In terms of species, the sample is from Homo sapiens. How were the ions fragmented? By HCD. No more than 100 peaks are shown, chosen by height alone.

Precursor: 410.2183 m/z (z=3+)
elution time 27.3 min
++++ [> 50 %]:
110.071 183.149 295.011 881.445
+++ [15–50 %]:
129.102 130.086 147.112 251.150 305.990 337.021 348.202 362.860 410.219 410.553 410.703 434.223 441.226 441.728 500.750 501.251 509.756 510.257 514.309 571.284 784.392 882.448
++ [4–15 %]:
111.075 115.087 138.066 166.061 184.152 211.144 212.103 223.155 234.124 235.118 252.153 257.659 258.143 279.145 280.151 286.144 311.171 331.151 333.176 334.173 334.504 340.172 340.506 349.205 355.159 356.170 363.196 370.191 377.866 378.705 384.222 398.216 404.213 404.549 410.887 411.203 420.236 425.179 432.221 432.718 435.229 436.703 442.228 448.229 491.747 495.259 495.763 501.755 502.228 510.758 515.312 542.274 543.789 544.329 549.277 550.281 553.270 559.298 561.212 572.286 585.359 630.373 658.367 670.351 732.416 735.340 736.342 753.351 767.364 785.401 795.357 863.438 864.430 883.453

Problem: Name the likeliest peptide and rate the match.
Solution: PLHPNVHTGEK
Assignment confidence: 0.99
Close rivals: nothing close

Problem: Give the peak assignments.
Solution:
* 147.11 = y1
* 333.18 = y3
* 434.22 = y4
* 571.28 = y5
* 286.14 = y5²⁺
* 670.35 = y6
* 784.39 = y7
* 881.45 = y8
* 441.23 = y8²⁺
* 509.76 = y9²⁺
* 340.17 = y9³⁺
* 377.87 = y10³⁺
* 211.14 = b2
* 348.20 = b3
* 559.30 = b5
* 280.15 = b5²⁺
* 658.37 = b6
* 398.22 = b7²⁺
* 129.10 = y1-H2O
* 130.09 = y1-NH3
* 258.14 = y2-H2O
* 553.27 = y5-H2O
* 767.36 = y7-NH3
* 863.44 = y8-H2O
* 432.22 = y8-H2O²⁺
* 500.75 = y9-H2O²⁺
* 542.27 = b5-NH3
* 183.15 = a2
* 630.37 = a6
* 404.21 = precursor-H2O³⁺
* 410.22 = precursor³⁺
* 212.10 = PN internal
* 223.16 = LH-CO internal
* 235.12 = HP internal
* 251.15 = LH internal
* 311.17 = PNV internal
* 425.18 = HTGE internal
* 448.23 = HPNV internal
* 549.28 = PNVHT internal
* 110.07 = imm. H
* 111.08 = imm. H isotope
* 184.15 = a2 isotope
* 252.15 = LH internal isotope
* 340.51 = y9³⁺ isotope
* 349.21 = b3 isotope
* 404.55 = precursor-H2O³⁺ isotope
* 410.55 = precursor³⁺ isotope
* 410.89 = precursor³⁺ 2nd isotope
* 432.72 = y8-H2O²⁺ isotope
* 435.23 = y4 isotope
* 441.73 = y8²⁺ isotope
* 442.23 = y8²⁺ 2nd isotope
* 501.25 = y9-H2O²⁺ isotope
* 501.76 = y9-H2O²⁺ 2nd isotope
* 510.26 = y9²⁺ isotope
* 510.76 = y9²⁺ 2nd isotope
* 572.29 = y5 isotope
* 785.40 = y7 isotope
* 882.45 = y8 isotope
* 883.45 = y8 2nd isotope